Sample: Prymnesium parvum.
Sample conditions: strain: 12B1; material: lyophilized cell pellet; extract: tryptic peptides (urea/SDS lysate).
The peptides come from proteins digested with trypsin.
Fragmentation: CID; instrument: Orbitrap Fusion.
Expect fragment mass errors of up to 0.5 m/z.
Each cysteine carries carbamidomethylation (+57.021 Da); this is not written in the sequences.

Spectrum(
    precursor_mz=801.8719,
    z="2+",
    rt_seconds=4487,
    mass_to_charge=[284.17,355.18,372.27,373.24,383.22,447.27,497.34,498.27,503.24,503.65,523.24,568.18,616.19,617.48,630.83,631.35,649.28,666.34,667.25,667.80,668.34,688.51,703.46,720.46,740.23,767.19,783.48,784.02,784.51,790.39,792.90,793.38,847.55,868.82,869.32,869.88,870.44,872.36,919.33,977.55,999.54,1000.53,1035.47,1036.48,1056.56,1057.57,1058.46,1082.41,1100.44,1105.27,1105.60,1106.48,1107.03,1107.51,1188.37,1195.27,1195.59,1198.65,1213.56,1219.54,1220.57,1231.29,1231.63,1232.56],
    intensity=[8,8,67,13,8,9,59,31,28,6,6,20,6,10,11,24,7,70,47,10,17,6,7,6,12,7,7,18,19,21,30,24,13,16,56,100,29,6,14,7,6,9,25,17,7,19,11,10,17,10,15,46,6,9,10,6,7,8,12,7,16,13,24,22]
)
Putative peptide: FADAYSTGSSLMPQK (0.99)
PTMs: none; Precursor error: -6.4 ppm; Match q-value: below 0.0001; Species: Prymnesium parvum; Stretches of unproven order: F1-A4, S6-T7, P13-K15
Fragment ions:
mz,ion
372.27,y3
792.90,parent-H2O²⁺
503.24,y4
1035.47,y10
1231.63,b12
1232.56,b12 M+1
790.39,y7
568.18,b5
1036.48,y10 M+1
1100.44,b11
847.55,y8
373.24,y3 M+1
1213.56,b12-H2O
1082.41,b11-H2O
355.18,y3-NH3
1198.65,y11
703.46,y6
616.19,y5
872.36,a9